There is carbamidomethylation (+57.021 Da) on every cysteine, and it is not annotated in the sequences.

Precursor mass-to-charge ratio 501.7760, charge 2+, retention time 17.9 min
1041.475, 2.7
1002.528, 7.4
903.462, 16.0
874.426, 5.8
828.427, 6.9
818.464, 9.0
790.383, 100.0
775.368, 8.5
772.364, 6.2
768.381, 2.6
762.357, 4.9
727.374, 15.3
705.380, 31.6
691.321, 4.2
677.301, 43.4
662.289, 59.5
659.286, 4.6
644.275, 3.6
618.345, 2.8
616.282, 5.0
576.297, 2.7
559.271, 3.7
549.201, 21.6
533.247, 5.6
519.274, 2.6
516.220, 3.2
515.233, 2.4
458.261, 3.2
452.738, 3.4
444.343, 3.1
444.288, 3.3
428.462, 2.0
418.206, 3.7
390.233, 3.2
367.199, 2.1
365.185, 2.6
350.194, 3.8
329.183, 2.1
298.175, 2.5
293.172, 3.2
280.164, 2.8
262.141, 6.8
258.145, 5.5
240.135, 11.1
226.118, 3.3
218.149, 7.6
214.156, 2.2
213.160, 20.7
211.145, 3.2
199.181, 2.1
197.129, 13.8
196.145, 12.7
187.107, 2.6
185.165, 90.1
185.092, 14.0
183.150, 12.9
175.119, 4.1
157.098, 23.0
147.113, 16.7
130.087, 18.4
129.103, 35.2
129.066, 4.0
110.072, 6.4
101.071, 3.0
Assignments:
147.11	y1+
262.14	y2+
390.23	y3+
519.27	y4+
618.35	y5+
705.38	y6+
818.46	y7+
458.26	y8++
185.09	b2+
298.18	b3+
129.10	y1-H2O+
130.09	y1-NH3+
280.16	b3-H2O+
367.20	b4-H2O+
157.10	a2+
Ranking:
* SPISVEKDK (high)
Modified residues: none
Chemical formula: C43H75N11O16
Bonds covered: 8 of 8
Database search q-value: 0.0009

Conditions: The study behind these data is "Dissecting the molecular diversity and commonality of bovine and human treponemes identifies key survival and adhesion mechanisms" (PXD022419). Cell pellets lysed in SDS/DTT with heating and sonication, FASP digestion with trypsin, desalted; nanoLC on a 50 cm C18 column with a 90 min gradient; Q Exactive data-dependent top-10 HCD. Recorded for this sample: material: cell pellet. Digestion was done with trypsin. Mass spectrometer used: Q Exactive.